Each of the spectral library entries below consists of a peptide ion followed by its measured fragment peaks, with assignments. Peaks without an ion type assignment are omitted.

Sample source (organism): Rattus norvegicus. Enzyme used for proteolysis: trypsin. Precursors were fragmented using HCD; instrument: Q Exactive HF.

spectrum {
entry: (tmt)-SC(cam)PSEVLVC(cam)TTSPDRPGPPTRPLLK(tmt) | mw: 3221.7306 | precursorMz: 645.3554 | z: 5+
#MZ	I(rel) (%)	assignment
102.056	6.0	E immonium
133.044	6.3	C(cam) immonium
230.170	18.3	whole tag
376.277	21.3	y1
477.234	20.9	b2
487.647	17.8	y11 3+
489.365	6.3	y2
558.344	8.6	y13 3+
587.350	11.7	y14 3+
621.033	19.0	y15 3+
621.370	25.9	y15 3+ isotope
643.312	6.4	b4-H2O
652.921	10.0	y10 2+
654.719	37.3	y16 3+
661.330	6.7	b4
699.506	6.9	y4
708.062	100.0	y17 3+
741.085	59.6	y18 3+
778.780	21.2	y19 3+
790.362	72.3	b5
828.497	6.3	y13-NH3 2+
889.427	54.6	b6
1002.518	24.1	b7
1101.580	6.7	b8
}
Assignment confidence: very high

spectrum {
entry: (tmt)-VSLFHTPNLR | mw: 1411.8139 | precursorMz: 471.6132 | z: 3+
#MZ	I(rel) (%)	assignment
110.072	100.0	H immonium
112.087	8.6	R-NH3 immonium
120.081	54.2	F immonium
158.093	16.1	y1-NH3
175.119	70.5	y1
212.103	4.5	int PN
230.171	57.6	whole tag
271.177	6.4	y2-NH3
301.245	11.0	a1
329.240	17.5	b1
360.198	7.1	y6-H2O 2+
402.245	6.0	y3
407.245	5.1	b5 2+
416.272	12.3	b2
465.610	18.5	parent-H2O 3+
499.298	30.7	y4
506.303	6.9	b7 2+
529.357	23.4	b3
600.346	16.9	y5
648.428	4.5	a4
676.426	34.5	b4
737.409	5.5	y6
}
Assignment confidence: very high

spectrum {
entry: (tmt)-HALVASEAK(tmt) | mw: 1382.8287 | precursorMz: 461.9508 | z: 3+
#MZ	I(rel) (%)	assignment
102.056	15.4	E immonium
110.072	50.8	H immonium
219.637	13.0	b2 2+
230.171	96.3	whole tag
276.179	27.0	b3 2+
367.228	20.2	b1
376.275	100.0	y1
395.741	12.9	b6-H2O 2+
438.267	69.1	b2
447.313	68.4	y2
551.351	88.4	b3
576.355	24.3	y3
650.420	23.4	b4
663.386	50.9	y4
734.422	26.1	y5
}
Assignment confidence: very high